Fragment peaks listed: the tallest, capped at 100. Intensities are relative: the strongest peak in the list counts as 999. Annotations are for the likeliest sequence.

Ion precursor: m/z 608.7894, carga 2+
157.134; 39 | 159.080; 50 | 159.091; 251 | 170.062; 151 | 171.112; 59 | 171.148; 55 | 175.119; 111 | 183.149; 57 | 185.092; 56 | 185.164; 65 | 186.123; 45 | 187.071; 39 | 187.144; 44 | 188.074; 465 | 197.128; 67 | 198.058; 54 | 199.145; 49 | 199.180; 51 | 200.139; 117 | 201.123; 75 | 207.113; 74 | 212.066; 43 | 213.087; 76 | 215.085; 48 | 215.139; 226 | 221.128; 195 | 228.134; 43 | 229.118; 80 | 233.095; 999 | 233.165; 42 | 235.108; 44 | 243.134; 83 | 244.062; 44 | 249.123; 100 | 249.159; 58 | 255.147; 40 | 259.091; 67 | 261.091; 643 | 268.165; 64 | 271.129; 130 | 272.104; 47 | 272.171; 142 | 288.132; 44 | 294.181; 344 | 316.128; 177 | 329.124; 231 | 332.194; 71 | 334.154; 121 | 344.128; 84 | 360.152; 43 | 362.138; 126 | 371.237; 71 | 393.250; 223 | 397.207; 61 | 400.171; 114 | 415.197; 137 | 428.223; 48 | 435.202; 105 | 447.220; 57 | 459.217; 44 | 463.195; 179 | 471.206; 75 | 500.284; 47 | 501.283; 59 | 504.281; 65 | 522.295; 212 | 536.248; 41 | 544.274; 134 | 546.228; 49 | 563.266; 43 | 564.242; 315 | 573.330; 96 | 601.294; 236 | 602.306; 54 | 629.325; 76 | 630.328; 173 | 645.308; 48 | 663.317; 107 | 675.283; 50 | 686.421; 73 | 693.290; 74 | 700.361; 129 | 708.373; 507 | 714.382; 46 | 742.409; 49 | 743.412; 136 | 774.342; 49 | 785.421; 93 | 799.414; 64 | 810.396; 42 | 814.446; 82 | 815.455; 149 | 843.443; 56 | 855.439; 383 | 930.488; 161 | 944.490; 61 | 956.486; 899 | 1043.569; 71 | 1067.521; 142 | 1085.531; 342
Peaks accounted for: y2 +FK at 294.18; y3 +V at 393.25; y4 +E at 522.30; y5 +W at 708.37; y6 +F at 855.44; y6(2+) at 428.22; y7 +T at 956.49; y8 +E at 1085.53; b2 +ME at 261.09; b3 +T at 362.14; y4-H2O at 504.28; y8-H2O at 1067.52; b3-H2O at 344.13; a2 at 233.10; int. EV-CO at 201.12; int. TF-CO at 221.13; int. EV at 229.12; int. TF at 249.12; int. WE-CO at 288.13; int. WE at 316.13; int. FW at 334.15; int. WEV at 415.20; int. TFW at 435.20; int. FWE at 463.20; int. ETFW at 564.24; imm W at 159.09
Peptide candidates:
  METFWEVFK [99%]
Modifications: none; Monoisotopic mass: 1215.5634 Da; Precursor error: +0.7 ppm; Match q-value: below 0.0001; Organism: Aquifex aeolicus; Stretches of unproven order: F8-K9

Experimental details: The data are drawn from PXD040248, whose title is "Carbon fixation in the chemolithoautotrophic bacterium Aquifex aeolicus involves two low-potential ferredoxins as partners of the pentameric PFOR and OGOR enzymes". The biological source of the sample is Aquifex aeolicus. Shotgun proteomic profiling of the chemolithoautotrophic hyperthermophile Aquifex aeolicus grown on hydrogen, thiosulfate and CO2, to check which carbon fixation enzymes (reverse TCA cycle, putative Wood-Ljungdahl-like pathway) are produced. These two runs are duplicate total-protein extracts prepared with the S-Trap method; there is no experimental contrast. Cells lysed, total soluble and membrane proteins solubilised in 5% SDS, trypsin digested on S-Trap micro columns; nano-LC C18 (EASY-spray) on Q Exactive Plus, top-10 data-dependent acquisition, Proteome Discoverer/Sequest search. Experimental condition: strain: VF5; material: cells; medium: SME mineral medium with thiosulfate under H2/CO2; time: late exponential phase; extract: total protein extract (5% SDS), S-Trap digestion. Enzymatic digestion was performed using trypsin. Which fragmentation method? HCD.